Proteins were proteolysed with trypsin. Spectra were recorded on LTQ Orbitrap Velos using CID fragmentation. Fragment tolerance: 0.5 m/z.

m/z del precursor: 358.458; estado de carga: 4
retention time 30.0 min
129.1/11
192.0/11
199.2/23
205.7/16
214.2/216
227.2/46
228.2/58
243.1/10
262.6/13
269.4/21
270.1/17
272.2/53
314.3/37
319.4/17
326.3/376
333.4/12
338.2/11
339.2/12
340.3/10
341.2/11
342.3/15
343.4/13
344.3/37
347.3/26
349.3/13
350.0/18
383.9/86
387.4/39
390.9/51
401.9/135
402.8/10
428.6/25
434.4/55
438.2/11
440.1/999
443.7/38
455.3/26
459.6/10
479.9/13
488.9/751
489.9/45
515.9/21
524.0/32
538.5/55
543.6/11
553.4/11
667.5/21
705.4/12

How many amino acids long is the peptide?
A total of 12 residues.

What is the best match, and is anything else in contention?
INKVPLDIHEPR (confident, 99%)

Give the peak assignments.
228.2: b2, 272.2: y2, 326.3: y8+++ or y5++, 383.9: y6++, 390.9: b7++, 401.9: y10+++, 440.1: y7++ or y11+++, 455.3: b4, 488.9: y8++, 515.9: b9++